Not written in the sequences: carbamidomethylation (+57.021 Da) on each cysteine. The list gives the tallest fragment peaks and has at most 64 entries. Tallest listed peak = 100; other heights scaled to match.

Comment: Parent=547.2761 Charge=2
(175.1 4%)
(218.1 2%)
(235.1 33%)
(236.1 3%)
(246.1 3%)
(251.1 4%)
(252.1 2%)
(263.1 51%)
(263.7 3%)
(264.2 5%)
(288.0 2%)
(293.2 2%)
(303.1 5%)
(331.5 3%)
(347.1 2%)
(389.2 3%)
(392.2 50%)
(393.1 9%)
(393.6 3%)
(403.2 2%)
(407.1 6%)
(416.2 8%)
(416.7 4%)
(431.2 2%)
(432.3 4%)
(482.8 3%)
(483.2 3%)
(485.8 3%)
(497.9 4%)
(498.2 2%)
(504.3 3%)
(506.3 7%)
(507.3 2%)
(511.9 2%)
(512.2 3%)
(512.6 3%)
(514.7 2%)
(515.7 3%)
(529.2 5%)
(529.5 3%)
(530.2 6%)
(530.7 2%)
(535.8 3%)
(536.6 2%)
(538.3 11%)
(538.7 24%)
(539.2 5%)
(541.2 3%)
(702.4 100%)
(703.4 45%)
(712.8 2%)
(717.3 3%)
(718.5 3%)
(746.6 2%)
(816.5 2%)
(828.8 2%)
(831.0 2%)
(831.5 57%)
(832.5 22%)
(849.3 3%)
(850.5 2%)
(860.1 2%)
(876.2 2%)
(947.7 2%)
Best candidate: VYEPVETTR (99%)
Modifications: none
Calculated monoisotopic mass: 1092.5451 Da
Precursor mass error: -6.8 ppm
Matched intensity: 71%
From protein: AAA+ ATPase domain-containing protein (AB1Y20_001654, A0AB34KE80)
Protein positions: 2756-2764
Taxon: Prymnesium parvum
Measured neutral mass: 1092.538 Da
Order not fixed by the main ion series: V1-Y2, P4-V5
Explained peaks:
175.1  y1
235.1  a2
263.1  b2
392.2  b3
393.1  b3 isotope
416.2  y7 2+
506.3  y4
507.3  y4 isotope
538.3  parent-H2O 2+
702.4  y6
703.4  y6 isotope
717.3  b6
831.5  y7
832.5  y7 isotope

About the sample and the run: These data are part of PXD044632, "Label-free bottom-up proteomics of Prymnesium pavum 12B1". The material is from Prymnesium parvum. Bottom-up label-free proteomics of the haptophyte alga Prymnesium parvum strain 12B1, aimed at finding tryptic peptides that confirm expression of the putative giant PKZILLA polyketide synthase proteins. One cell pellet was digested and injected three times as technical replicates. Recorded for this sample: strain: 12B1; material: lyophilized cell pellet; extract: tryptic peptides (urea/SDS lysate). Proteolysis was carried out with trypsin. These are CID spectra acquired on Orbitrap Fusion. Fragment masses are of low resolution, good to about 0.5 m/z.